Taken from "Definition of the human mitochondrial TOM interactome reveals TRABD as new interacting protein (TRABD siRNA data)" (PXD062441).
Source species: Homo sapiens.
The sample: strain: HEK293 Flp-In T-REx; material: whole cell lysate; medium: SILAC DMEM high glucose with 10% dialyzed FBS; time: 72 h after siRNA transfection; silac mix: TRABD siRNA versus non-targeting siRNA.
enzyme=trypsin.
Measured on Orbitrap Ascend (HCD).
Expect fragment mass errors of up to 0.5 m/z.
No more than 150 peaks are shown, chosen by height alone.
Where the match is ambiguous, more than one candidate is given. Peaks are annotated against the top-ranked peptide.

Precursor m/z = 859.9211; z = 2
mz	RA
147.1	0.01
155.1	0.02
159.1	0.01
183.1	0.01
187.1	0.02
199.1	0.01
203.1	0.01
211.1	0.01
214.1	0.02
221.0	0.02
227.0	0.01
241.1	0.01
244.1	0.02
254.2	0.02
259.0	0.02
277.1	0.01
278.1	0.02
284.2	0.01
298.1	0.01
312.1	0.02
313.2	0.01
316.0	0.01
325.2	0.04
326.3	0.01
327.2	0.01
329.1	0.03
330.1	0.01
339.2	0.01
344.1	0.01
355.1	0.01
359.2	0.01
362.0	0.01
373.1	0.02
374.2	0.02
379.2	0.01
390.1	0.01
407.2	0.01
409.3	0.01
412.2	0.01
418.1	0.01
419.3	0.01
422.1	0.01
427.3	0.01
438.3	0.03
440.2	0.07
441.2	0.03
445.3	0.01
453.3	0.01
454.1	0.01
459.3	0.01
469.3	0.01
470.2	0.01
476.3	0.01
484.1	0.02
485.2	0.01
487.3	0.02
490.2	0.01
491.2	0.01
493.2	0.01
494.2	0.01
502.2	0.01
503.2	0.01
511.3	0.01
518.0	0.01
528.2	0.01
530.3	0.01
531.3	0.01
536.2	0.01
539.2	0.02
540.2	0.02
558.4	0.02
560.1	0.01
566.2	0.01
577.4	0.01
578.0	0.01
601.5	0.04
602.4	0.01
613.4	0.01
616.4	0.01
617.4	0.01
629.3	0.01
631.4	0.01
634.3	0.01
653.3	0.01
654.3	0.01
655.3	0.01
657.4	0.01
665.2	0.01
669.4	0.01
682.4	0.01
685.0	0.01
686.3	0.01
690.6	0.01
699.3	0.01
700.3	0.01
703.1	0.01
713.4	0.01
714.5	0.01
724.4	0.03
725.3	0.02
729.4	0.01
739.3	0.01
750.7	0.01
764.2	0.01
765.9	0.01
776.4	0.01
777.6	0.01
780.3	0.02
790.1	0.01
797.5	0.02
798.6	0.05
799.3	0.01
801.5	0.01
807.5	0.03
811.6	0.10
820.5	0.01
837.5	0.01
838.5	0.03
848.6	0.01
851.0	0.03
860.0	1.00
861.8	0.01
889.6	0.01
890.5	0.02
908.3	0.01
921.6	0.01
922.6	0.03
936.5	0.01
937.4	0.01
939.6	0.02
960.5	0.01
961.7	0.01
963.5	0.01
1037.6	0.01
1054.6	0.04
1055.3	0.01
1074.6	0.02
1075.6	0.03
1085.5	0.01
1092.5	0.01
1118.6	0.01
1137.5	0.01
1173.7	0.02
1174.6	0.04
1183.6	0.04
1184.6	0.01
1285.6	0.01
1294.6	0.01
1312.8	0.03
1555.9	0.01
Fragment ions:
155.1 y_1
254.2 y_2
325.2 y_3
438.3 y_4
601.5 y_5
714.5 y_6
811.6 y_7
939.6 y_8
1054.6 y_9
1183.6 y_10
1312.8 y_11
1555.9 y_14
221.0 b_2
278.1 b_3
407.2 b_4
536.2 b_5
665.2 b_6
780.3 b_7
908.3 b_8
1118.6 b_10
922.6 y_8-17
1037.6 y_9-17
203.1 b_2-18
518.0 b_5-18
379.2 a_4
851.0 precursor-18^2
602.4 y_5 13C
1184.6 y_10 13C
Peptide matches:
* YGGEEEDQPIYLAVK(+8.01): 0.99
Modifications: a heavy SILAC label on K15
Molecular formula: C71[13C]6H115N15[15N]2O27
Share of listed intensity explained: 19%
Taxon: Homo sapiens
Residues whose order the peaks leave open: none